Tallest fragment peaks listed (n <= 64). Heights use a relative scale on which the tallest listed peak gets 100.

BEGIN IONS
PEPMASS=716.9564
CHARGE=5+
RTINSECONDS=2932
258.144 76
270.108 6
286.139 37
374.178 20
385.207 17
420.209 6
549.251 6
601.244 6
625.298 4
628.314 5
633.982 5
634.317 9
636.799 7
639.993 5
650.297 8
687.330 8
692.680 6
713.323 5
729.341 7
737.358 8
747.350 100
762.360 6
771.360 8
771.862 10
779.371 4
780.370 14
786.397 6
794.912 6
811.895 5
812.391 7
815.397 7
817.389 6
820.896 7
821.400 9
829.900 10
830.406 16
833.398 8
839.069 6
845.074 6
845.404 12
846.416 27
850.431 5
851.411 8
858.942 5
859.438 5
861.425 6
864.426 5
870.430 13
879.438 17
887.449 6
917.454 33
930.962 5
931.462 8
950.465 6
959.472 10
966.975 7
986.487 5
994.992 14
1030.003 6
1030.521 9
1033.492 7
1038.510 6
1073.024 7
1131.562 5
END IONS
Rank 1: EWKPKPVVNH(cam)NTTQGSGASSTGETLAVPTEASDK [very low, 20%]; E(cam)WKPKPVVNHNTTQGSGASSTGETLAVPTEASDK [very low, 5%]; (cam)-EWKPKPVVNHNTTQGSGASSTGETLAVPTEASDK [very low, 5%]; something unlisted [medium, 70%]
Precursor neutral mass: 3579.746 Da
Peaks accounted for for the leading candidate: 374.178 y7^2, 420.209 y4, 549.251 y5, 601.244 int PTEASD, 628.314 y31^5, 639.993 b17^3, 650.297 y6, 692.680 b19^3, 729.341 y7-18, 747.350 y7, 786.397 b13-17^2, 794.912 b13^2, 817.389 b23^3, 846.416 y8, 850.431 b14-17^2, 858.942 b14^2, 859.438 b14^2+i, 887.449 b15^2, 917.454 y9, 930.962 b16^2, 931.462 b16^2+i, 950.465 b17-18^2, 959.472 b17^2, 986.487 b18-17^2, 994.992 b18^2, 1030.003 b19-17^2, 1030.521 y10, 1038.510 b19^2, 1073.024 b20-18^2

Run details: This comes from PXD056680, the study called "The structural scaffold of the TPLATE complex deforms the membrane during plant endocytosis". This sample is of Arabidopsis thaliana origin. Digest: trypsin.